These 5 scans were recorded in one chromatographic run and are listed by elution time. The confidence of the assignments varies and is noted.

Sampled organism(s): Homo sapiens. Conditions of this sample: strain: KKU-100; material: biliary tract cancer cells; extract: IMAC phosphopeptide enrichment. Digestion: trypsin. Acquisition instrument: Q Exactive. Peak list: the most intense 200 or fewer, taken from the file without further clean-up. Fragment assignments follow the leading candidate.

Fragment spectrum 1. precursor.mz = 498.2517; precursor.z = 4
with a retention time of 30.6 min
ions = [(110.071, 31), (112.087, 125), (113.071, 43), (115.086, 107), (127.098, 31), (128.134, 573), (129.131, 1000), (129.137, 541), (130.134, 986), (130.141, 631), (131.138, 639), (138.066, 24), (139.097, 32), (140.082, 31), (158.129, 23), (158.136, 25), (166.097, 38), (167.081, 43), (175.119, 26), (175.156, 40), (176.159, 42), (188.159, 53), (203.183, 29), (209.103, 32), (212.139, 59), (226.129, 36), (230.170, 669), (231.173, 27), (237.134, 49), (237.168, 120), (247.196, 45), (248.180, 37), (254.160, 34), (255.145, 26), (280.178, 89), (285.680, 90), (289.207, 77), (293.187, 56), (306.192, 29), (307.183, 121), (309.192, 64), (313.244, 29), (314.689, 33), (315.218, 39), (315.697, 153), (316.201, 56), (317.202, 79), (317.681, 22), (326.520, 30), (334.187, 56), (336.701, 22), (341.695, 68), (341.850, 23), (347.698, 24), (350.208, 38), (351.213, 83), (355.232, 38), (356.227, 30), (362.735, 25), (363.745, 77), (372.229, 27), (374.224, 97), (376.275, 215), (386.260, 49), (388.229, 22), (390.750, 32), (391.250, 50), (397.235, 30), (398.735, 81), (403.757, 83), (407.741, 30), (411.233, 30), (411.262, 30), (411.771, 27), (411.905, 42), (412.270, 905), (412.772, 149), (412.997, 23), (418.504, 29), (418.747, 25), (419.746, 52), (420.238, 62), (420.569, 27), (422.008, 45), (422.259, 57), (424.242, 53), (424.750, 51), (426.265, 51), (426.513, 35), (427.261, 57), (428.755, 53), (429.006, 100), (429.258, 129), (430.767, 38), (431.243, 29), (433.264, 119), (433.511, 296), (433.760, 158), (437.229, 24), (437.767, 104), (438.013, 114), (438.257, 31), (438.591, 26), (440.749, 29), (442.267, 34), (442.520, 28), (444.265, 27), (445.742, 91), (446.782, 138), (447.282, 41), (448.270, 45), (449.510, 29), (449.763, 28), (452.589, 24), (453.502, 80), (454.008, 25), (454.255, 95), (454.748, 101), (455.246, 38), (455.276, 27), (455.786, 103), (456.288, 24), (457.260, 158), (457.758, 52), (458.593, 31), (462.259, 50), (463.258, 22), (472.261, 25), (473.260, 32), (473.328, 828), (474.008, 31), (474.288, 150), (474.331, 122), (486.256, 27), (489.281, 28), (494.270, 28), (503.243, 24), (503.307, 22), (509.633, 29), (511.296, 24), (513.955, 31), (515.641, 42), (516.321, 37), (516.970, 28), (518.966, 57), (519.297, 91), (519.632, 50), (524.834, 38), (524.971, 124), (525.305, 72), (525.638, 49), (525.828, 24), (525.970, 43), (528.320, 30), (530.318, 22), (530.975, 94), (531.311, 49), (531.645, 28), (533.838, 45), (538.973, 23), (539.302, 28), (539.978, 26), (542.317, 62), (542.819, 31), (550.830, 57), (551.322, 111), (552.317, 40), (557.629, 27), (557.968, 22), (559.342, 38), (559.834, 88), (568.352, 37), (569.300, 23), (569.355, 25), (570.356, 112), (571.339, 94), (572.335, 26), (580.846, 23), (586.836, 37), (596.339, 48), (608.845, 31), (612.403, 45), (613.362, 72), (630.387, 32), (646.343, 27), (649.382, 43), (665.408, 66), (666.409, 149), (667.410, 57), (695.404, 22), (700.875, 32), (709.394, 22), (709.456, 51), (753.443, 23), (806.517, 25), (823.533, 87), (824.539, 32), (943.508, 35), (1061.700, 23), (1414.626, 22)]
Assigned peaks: 112.087 = immonium R-NH3, 128.134 = reporter, 129.131 = reporter, 129.137 = reporter, 130.134 = reporter, 130.141 = reporter, 131.138 = reporter, 230.170 = whole tag, 231.173 = whole tag M+1, 237.168 = y2^2, 289.207 = a1, 315.218 = y3^2, 317.202 = b1, 351.213 = internal PPR, 355.232 = y4-NH3^2, 363.745 = y4^2, 374.224 = b2, 376.275 = y1, 403.757 = y5-NH3^2, 412.270 = y5^2, 412.772 = y5^2 M+1, 446.782 = y6-H3PO4^2, 447.282 = y6-H3PO4^2 M+1, 457.260 = b3-CH4SO, 473.328 = y2, 474.331 = y2 M+1, 503.243 = b3-H2O, 524.834 = y7-H3PO4^2, 612.403 = y3-NH3, 613.362 = b4-CH4SO, 709.456 = y4-NH3, 823.533 = y5, 824.539 = y5 M+1
Candidate peptides:
- [TMT6plex]-SGM[Oxidation]RS[Phospho]RS[Phospho]PPRPK[TMT6plex], 90%
- [TMT6plex]-S[Phospho]GM[Oxidation]RSRS[Phospho]PPRPK[TMT6plex], 5%
The doubt is over which residue is modified.
Chemical formula: C71[13C]8H140N24[15N]2O27P2S; Backbone bonds with an ion: 7 of 11; Source protein: Splicing factor Cactin (CACTIN, Q8WUQ7); Position in protein: 67-78

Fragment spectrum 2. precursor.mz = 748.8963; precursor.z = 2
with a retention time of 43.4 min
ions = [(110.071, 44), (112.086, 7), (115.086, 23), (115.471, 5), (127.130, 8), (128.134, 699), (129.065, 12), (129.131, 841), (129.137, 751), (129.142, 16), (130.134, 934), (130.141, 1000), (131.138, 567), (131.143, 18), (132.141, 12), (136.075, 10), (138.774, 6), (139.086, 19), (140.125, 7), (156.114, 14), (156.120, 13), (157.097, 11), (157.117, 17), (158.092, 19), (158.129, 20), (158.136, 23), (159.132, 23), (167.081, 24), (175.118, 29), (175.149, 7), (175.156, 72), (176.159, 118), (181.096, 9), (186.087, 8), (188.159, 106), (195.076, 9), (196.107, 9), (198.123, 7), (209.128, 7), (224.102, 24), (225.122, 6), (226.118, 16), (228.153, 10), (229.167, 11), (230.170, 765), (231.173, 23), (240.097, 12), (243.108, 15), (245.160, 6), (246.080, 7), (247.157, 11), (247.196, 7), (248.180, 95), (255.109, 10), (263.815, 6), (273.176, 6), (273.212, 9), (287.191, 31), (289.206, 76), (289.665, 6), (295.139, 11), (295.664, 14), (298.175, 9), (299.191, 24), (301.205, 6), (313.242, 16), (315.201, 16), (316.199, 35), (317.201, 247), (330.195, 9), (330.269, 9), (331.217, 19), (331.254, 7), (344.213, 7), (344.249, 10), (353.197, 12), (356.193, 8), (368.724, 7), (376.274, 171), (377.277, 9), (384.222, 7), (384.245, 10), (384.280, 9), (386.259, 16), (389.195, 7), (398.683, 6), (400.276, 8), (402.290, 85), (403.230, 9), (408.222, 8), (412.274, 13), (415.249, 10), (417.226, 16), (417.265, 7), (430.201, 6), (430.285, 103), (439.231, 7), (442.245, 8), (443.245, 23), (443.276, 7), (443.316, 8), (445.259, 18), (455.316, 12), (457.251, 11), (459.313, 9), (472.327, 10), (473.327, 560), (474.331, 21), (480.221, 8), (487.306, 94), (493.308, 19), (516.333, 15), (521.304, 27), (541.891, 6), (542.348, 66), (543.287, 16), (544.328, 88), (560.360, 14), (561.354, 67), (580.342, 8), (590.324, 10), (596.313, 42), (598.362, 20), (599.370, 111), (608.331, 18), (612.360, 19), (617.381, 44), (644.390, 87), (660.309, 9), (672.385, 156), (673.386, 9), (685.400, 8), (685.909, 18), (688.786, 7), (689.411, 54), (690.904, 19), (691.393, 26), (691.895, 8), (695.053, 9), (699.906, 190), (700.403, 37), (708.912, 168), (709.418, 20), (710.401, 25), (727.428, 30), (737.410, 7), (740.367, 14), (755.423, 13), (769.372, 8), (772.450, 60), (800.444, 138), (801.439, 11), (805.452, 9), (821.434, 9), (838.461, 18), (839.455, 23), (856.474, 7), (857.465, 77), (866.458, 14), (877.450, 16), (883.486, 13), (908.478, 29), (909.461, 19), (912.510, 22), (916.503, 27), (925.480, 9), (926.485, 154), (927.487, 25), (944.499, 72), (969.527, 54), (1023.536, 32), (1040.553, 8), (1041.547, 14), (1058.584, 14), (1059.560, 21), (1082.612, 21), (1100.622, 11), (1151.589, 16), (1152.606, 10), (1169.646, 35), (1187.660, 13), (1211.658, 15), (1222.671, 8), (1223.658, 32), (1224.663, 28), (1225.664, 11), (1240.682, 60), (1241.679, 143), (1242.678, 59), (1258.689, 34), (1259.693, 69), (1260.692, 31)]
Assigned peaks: 127.130 = reporter, 128.134 = reporter, 129.131 = reporter, 129.137 = reporter, 129.142 = reporter, 130.134 = reporter, 130.141 = reporter, 131.138 = reporter, 131.143 = reporter, 132.141 = reporter M+1, 158.092 = internal GQ-CO, 186.087 = internal GQ, 230.170 = whole tag, 231.173 = whole tag M+1, 243.108 = internal GGQ, 289.206 = a1, 317.201 = b1, 356.193 = internal LGGQ, 376.274 = y1, 377.277 = y1 M+1, 402.290 = a2, 412.274 = b2-H2O, 430.285 = b2, 455.316 = y2-H2O, 459.313 = a3, 473.327 = y2, 474.331 = y2 M+1, 487.306 = b3, 516.333 = a4, 542.348 = y3-H3PO4, 544.328 = b4, 599.370 = y4-H3PO4, 644.390 = a5, 672.385 = b5, 673.386 = b5 M+1, 699.906 = p-H3PO4^2, 700.403 = p-H3PO4^2 M+1, 727.428 = y5-H3PO4, 772.450 = a6, 800.444 = b6, 839.455 = b7-H2O, 857.465 = b7, 912.510 = y7-H3PO4, 926.485 = b8-H3PO4, 927.487 = b8-H3PO4 M+1, 969.527 = y8-H3PO4, 1023.536 = b9-H3PO4, 1082.612 = y9-H3PO4
Candidate peptides:
- [TMT6plex]-SLGGQQGS[Phospho]PK[TMT6plex], 99%
Chemical formula: C55[13C]8H108N15[15N]2O22P; Backbone bonds with an ion: 9 of 9; Source protein: IQ motif and SEC7 domain-containing protein 1 (IQSEC1, Q6DN90); Position in protein: 410-419

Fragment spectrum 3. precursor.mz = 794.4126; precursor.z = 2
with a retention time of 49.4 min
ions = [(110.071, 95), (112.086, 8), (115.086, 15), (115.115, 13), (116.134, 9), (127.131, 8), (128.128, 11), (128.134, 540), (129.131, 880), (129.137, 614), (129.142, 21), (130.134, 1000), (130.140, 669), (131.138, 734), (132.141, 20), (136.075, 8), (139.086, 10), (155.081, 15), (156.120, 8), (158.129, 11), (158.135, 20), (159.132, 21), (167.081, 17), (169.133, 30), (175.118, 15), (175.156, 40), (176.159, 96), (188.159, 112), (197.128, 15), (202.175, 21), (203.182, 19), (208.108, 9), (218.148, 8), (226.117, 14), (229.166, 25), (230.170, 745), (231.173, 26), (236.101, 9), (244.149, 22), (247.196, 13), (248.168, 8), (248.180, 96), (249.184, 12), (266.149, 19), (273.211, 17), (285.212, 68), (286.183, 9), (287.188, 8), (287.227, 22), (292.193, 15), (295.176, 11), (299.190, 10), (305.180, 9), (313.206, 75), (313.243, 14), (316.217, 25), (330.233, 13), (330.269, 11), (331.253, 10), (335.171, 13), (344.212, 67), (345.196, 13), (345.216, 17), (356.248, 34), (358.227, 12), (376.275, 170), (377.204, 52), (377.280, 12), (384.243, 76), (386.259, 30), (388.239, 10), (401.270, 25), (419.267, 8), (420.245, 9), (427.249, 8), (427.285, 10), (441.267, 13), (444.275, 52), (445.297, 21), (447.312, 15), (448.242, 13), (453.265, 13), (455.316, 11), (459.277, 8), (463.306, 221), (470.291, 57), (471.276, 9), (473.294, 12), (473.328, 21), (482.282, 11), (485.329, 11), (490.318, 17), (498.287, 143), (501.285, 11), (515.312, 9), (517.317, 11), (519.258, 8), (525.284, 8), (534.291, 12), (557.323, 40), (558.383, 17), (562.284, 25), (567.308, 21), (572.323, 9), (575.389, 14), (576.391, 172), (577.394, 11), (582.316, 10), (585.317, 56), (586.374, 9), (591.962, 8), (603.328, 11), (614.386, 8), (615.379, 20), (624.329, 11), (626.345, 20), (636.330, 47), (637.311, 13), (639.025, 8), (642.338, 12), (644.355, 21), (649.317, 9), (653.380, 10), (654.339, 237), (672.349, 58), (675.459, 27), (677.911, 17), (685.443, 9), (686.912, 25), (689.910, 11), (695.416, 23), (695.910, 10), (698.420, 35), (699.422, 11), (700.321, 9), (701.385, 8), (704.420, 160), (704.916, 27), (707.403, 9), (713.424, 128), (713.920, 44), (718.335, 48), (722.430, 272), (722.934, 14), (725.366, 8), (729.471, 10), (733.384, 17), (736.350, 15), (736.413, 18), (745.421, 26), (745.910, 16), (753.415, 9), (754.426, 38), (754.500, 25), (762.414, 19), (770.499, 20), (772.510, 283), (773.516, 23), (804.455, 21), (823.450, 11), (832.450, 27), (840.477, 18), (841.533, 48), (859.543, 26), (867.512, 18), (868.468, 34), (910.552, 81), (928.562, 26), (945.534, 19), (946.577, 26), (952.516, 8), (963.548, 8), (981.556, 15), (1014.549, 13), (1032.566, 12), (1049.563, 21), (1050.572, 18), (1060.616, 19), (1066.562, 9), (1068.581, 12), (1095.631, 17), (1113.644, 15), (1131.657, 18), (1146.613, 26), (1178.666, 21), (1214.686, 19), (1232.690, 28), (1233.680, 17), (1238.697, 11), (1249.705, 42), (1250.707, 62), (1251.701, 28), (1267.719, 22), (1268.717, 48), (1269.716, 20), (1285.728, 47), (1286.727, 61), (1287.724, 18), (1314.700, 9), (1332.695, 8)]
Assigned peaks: 127.131 = reporter, 128.128 = reporter, 128.134 = reporter, 129.131 = reporter, 129.137 = reporter, 129.142 = reporter, 130.134 = reporter, 130.140 = reporter, 131.138 = reporter, 132.141 = reporter M+1, 230.170 = whole tag, 231.173 = whole tag M+1, 376.275 = y1, 377.204 = b1, 377.280 = y1 M+1, 384.243 = b2-CH4SO, 420.245 = a2, 445.297 = y2-H2O, 448.242 = b2, 463.306 = y2, 498.287 = b3-CH4SO, 534.291 = a3, 557.323 = y9-H3PO4^2, 558.383 = y3-H2O, 562.284 = b3, 576.391 = y3, 577.394 = y3 M+1, 675.459 = y4, 718.335 = b5-H3PO4, 745.421 = p-H3PO4^2, 754.500 = y5-H2O, 762.414 = p-CH4SO^2, 772.510 = y5, 773.516 = y5 M+1, 841.533 = y6-H2O, 859.543 = y6, 928.562 = y7-H3PO4, 1113.644 = y9-H3PO4
Candidate peptides:
- [TMT6plex]-M[Oxidation]ANS[Phospho]SPVLSK[TMT6plex], 55%
- [TMT6plex]-M[Oxidation]ANSS[Phospho]PVLSK[TMT6plex], 40%
The doubt is over which residue is modified.
Source protein: Pre-mRNA-splicing factor CWC25 homolog (CWC25, Q9NXE8); Position in protein: 214-223

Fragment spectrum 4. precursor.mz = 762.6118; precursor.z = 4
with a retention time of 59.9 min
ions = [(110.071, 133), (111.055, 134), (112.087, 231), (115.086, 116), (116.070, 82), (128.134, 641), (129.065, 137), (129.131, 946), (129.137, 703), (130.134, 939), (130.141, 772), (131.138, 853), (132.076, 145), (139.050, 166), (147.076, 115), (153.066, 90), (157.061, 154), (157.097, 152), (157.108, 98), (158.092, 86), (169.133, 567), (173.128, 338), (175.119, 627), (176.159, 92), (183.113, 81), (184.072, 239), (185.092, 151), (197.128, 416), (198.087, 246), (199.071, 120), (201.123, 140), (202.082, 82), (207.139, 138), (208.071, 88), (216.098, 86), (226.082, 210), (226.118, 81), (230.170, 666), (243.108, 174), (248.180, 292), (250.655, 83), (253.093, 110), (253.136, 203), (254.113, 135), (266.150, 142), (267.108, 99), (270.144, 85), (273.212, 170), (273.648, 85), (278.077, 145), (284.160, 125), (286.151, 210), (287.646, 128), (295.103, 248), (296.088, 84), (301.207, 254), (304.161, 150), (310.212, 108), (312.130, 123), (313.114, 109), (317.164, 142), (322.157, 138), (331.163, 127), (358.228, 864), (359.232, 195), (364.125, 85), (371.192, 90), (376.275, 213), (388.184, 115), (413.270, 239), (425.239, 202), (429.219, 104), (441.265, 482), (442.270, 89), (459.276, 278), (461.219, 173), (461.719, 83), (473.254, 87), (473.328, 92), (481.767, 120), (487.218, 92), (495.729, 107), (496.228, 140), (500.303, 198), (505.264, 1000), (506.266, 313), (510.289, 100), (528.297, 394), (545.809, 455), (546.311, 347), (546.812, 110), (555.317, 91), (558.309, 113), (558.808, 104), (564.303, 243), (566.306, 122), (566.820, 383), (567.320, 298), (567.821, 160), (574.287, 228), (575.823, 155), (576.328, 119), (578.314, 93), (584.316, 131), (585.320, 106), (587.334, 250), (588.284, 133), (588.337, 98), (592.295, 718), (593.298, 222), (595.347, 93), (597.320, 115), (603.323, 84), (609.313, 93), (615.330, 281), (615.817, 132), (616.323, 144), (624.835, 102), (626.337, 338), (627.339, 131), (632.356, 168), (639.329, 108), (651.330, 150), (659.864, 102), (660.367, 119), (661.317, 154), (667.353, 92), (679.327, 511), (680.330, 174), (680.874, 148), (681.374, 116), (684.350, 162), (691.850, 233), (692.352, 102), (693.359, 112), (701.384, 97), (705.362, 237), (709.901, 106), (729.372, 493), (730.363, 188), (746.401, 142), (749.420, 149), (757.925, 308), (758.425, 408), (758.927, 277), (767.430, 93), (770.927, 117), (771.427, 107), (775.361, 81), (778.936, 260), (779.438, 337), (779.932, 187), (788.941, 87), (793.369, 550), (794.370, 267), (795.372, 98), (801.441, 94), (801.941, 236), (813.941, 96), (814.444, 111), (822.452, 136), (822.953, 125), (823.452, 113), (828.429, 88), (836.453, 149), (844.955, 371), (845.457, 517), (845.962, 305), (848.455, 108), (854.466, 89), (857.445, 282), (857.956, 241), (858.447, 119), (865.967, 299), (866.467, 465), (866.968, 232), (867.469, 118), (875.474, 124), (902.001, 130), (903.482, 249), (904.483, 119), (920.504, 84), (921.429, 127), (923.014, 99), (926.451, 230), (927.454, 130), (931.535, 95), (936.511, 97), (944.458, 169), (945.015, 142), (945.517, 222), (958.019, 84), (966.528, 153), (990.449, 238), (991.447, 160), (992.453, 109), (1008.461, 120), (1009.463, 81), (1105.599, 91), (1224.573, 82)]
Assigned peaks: 112.087 = immonium R-NH3, 128.134 = reporter, 129.131 = reporter, 129.137 = reporter, 130.134 = reporter, 130.141 = reporter, 131.138 = reporter, 157.108 = y1-H2O, 158.092 = y1-NH3, 175.119 = y1, 230.170 = whole tag, 273.212 = a1, 286.151 = y2-H2O, 301.207 = b1, 304.161 = y2, 310.212 = internal PVL, 358.228 = b2, 359.232 = b2 M+1, 364.125 = internal S[Phospho]PV, 425.239 = internal PVLD, 441.265 = b3-CH4SO, 442.270 = b3-CH4SO M+1, 505.264 = b3, 506.266 = b3 M+1, 528.297 = b4-CH4SO, 564.303 = a4, 574.287 = b4-H2O, 575.823 = y10-H3PO4^2, 576.328 = y10-H3PO4^2 M+1, 592.295 = b4, 593.298 = b4 M+1, 595.347 = internal PVLDAV, 615.330 = b5-CH4SO, 626.337 = y5-H3PO4, 627.339 = y5-H3PO4 M+1, 651.330 = a5, 661.317 = b5-H2O, 679.327 = b5, 680.330 = b5 M+1, 729.372 = b6-CH4SO, 775.361 = b6-H2O, 793.369 = b6, 794.370 = b6 M+1, 795.372 = b6 M+2, 921.429 = b7, 944.458 = b8-CH4SO, 990.449 = b8-H2O, 991.447 = b8-H2O M+1, 992.453 = b8-H2O M+2, 1008.461 = b8, 1009.463 = b8 M+1
Candidate peptides:
- [TMT6plex]-AGM[Oxidation]SSNQSISS[Phospho]PVLDAVPRTPS[Phospho]RER, 40%
- [TMT6plex]-AGM[Oxidation]SSNQSISSPVLDAVPRT[Phospho]PS[Phospho]RER, 20%
- [TMT6plex]-AGM[Oxidation]SSNQSIS[Phospho]SPVLDAVPRTPS[Phospho]RER, 20%
- [TMT6plex]-AGM[Oxidation]SSNQSISS[Phospho]PVLDAVPRT[Phospho]PSRER, 10%
The doubt is over which residue is modified.
Source protein: Serine/arginine repetitive matrix protein 2 (SRRM2, Q9UQ35); Position in protein: 1394-1418

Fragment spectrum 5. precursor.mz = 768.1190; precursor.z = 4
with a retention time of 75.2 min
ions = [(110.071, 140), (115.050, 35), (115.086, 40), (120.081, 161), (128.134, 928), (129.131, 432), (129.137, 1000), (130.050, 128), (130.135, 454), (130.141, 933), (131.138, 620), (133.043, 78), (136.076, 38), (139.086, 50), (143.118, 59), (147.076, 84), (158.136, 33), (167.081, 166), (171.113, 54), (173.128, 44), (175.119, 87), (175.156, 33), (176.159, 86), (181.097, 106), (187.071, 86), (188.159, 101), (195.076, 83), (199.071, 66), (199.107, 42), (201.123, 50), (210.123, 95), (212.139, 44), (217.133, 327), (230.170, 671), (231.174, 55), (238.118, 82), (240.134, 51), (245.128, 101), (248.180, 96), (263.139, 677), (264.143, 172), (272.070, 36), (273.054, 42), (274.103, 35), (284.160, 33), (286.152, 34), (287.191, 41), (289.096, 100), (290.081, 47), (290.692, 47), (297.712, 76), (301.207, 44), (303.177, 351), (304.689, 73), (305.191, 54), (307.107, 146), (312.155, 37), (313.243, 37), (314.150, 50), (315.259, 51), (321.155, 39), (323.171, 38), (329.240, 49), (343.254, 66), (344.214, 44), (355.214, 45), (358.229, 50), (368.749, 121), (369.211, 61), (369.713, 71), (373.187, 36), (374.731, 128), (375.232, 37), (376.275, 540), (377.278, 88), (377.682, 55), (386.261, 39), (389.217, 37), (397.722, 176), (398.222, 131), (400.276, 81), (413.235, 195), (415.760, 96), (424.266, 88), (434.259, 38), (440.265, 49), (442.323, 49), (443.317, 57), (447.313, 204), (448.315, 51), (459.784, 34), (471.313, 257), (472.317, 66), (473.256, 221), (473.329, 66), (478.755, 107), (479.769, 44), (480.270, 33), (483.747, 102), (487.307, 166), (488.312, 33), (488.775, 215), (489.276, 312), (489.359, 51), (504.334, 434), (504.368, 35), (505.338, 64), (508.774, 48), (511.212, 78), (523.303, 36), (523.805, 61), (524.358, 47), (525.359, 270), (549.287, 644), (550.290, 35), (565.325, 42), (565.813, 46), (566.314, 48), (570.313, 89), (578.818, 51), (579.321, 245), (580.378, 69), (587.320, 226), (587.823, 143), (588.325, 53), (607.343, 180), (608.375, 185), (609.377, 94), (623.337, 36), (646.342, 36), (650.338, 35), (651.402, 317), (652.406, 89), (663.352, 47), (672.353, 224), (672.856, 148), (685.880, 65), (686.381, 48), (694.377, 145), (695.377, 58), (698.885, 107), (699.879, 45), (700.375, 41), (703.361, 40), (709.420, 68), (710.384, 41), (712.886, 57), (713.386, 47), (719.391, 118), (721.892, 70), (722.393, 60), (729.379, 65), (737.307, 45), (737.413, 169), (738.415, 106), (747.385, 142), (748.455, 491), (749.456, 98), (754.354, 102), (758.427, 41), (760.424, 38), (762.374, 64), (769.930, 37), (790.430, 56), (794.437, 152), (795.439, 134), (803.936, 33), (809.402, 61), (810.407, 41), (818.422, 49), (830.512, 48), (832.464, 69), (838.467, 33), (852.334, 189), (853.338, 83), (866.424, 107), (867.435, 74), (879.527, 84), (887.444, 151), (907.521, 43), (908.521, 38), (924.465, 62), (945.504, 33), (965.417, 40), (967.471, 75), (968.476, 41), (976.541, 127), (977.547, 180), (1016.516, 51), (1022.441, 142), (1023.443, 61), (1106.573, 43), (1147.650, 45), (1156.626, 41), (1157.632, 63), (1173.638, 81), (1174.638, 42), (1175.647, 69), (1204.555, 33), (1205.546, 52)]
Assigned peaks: 120.081 = immonium F, 128.134 = reporter, 129.131 = reporter, 129.137 = reporter, 130.135 = reporter, 130.141 = reporter, 131.138 = reporter, 230.170 = whole tag, 231.174 = whole tag M+1, 358.229 = b1, 373.187 = internal PFQ, 374.731 = y4^2, 375.232 = y4^2 M+1, 376.275 = y1, 377.278 = y1 M+1, 415.760 = b3^2, 473.256 = b2, 487.307 = y2-NH3, 488.312 = y2-NH3 M+1, 504.334 = y2, 505.338 = y2 M+1, 587.320 = b6^2, 587.823 = b6^2 M+1, 588.325 = b6^2 M+2, 651.402 = y3, 652.406 = y3 M+1, 672.353 = b8-H3PO4^2, 672.856 = b8-H3PO4^2 M+1, 721.892 = b9-H3PO4^2, 722.393 = b9-H3PO4^2 M+1, 748.455 = y4, 749.456 = y4 M+1, 818.422 = b10-H2O^2, 830.512 = b3, 1173.638 = b6, 1174.638 = b6 M+1
Candidate peptides:
- [TMT6plex]-QDK[TMT6plex]PMDTS[Phospho]VLS[Phospho]EEGGEPFQK[TMT6plex], 65%
- [TMT6plex]-QDK[TMT6plex]PMDT[Phospho]SVLS[Phospho]EEGGEPFQK[TMT6plex], 30%
The doubt is over which residue is modified.
Source protein: TP53-binding protein 1 (TP53BP1, Q12888); Position in protein: 388-407